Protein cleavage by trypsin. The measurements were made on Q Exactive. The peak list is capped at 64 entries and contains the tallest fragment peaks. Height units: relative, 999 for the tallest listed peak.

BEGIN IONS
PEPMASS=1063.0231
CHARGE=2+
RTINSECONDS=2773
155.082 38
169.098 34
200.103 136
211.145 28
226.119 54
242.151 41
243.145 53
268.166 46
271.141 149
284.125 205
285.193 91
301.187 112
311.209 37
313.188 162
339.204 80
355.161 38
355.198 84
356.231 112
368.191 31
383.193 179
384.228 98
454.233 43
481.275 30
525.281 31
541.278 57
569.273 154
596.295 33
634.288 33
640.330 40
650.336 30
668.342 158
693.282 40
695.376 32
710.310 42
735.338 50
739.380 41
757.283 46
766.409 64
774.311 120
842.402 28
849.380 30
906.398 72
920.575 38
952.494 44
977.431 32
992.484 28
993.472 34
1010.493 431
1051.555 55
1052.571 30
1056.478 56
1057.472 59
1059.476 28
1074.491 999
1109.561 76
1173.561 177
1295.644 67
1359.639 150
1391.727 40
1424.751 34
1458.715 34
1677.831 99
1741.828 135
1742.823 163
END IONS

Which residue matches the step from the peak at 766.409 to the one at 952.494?
Gap 186.085: tryptophan (W), residue mass 186.079.

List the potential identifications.
AGALAPADVWVPAGNTGM[Oxidation]EPGK, probability 99%

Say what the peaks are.
ion	m/z
y11	1074.49
y11-64	1010.49
internal PAD	284.13
internal PADV	383.19
y12	1173.56
y17 iso1	1742.82
b4	313.19
internal PADVWV	668.34
internal PADVW	569.27
y13	1359.64
b3	200.10
y17	1741.83
a5	356.23
y3	301.19
b18-18	1677.83
b5	384.23
a4	285.19
y12-64	1109.56
y9	906.40
y13-64	1295.64
b9	766.41
y11-17	1057.47
y11-18	1056.48
b11	1051.56
internal PAG	226.12
y7	735.34
internal VPA	268.17
b10	952.49
internal GAL	242.15
internal PG	155.08
internal APAD	355.16
y14	1458.72
internal AP	169.10
y6	634.29
y10	977.43
b6	481.28
y8	849.38
y9-64	842.40

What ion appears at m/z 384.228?
m/z: 384.228 | Ion: b5 | Description: the first 5 residues (AGALA), charge 1+

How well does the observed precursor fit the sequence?
The theoretical value, m/z 1063.0228, yields a relative error of +0.3 ppm.